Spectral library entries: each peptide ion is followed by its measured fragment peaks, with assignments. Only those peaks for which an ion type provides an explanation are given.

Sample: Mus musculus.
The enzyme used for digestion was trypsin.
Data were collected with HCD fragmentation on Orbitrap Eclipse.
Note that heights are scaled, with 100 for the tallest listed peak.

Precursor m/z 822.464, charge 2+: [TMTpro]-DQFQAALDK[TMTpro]
305.214 / 39 [cleaved tag]
420.241 / 50 [b1]
451.320 / 100 [y1]
520.304 / 7 [a2]
548.300 / 37 [b2]
566.346 / 34 [y2]
667.375 / 12 [a3]
679.430 / 18 [y3]
695.368 / 31 [b3]
750.467 / 26 [y4]
866.467 / 7 [a5]
894.463 / 35 [b5]
932.535 / 10 [y6-NH3]
949.563 / 14 [y6]
965.499 / 30 [b6]
1078.585 / 15 [b7]
1193.612 / 20 [b8]
How sure: very strong, 99%